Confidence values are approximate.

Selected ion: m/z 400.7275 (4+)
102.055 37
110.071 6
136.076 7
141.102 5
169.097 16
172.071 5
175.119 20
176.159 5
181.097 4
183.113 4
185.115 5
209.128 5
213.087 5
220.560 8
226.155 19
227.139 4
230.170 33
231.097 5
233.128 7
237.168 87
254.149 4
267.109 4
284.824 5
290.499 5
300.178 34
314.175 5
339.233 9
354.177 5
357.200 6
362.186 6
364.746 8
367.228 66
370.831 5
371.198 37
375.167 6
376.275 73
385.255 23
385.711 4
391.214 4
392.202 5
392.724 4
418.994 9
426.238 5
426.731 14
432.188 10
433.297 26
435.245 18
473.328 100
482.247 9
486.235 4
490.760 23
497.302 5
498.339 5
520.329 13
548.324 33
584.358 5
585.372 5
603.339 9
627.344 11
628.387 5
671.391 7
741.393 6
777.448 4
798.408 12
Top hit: (+229.16)-HPYNGVTEPK(+229.16) - high, 99%
Calculated mass: 1598.8822 Da | Precursor error: -0.8 ppm | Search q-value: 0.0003 | Order not fixed by the main ion series: P2-Y3, V6-E8
Peaks accounted for: y1 = 376.275, y2 = 473.328, y2(2+) = 237.168, b1 = 367.228, b3 = 627.344, b3(2+) = 314.175, b4 = 741.393, b4(2+) = 371.198, b5 = 798.408, y3-H2O = 584.358, b7-H2O(2+) = 490.760, a1 = 339.233, NG internal = 172.071, TE-H2O internal = 213.087, TE internal = 231.097, PYN internal = 375.167, PYNG internal = 432.188, E immonium = 102.055, H immonium = 110.071, Y immonium = 136.076, tag ion = 230.170

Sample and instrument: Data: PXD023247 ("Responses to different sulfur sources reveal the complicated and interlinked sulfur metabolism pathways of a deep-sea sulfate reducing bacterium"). The sample material stems from Oceanidesulfovibrio marinus. Conditions of this sample: run type: fraction series; strain: CS1; material: cells. The digesting enzyme was trypsin. Recorded with HCD fragmentation (instrument: Q Exactive Plus).